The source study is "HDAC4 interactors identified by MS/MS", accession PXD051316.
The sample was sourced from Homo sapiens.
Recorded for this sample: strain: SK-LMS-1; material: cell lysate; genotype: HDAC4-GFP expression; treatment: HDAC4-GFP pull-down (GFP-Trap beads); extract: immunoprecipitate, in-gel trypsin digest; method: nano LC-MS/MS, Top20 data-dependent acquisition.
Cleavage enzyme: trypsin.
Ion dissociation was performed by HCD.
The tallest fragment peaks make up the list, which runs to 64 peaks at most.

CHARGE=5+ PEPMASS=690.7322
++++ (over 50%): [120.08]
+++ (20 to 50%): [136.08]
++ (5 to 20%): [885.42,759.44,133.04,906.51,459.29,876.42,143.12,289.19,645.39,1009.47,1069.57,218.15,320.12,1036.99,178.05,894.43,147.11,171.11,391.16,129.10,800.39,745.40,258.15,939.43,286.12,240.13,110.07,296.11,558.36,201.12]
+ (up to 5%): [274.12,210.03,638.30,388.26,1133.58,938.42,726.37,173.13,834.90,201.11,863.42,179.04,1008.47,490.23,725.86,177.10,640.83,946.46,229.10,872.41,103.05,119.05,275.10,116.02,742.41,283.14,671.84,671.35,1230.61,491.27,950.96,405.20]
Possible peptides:
- N(+0.98)GFAVVRPPGHHAEESTPMGFC(+57.02)YFNSVAVAAK picked at isotope +1 - 90%
Modified residues: deamidation on N1 and carbamidomethylation on C22 | Chemical formula: C154H226N42O45S2 | Share of listed intensity explained: 77% | Bond coverage: 20 of 31 | Source protein: Histone deacetylase 4 (HDAC4, P56524) | Protein positions: 792-823 | Organism: Homo sapiens | Measured neutral mass: 3448.625 Da (M+1 peak)
Assigned peaks:
m/z 120.08: Imm-F
m/z 136.08: Imm-Y
m/z 885.42: b17-H2O(2+)
m/z 759.44: y8
m/z 133.04: Imm-C(cam)
m/z 906.51: y9
m/z 459.29: y5
m/z 143.12: internal AV-CO
m/z 289.19: y3
m/z 645.39: y7
m/z 1069.57: y10
m/z 218.15: y2
m/z 320.12: b3
m/z 1036.99: b20(2+)
m/z 894.43: b17(2+)
m/z 147.11: y1
m/z 171.11: internal AV
m/z 391.16: b4
m/z 129.10: y1-H2O
m/z 800.39: b15(2+)
m/z 745.40: b7
m/z 258.15: internal SVA
m/z 286.12: internal PMG
m/z 240.13: internal SVA-H2O
m/z 110.07: Imm-H
m/z 558.36: y6
m/z 201.12: y2-NH3
m/z 388.26: y4
m/z 1133.58: b11
m/z 834.90: b16-H2O(2+)
m/z 201.11: internal PM-CO
m/z 1008.47: b19(2+)
m/z 490.23: b5
m/z 229.10: internal PM
m/z 742.41: y8-NH3
m/z 671.84: b13(2+) iso1
m/z 671.35: b13(2+)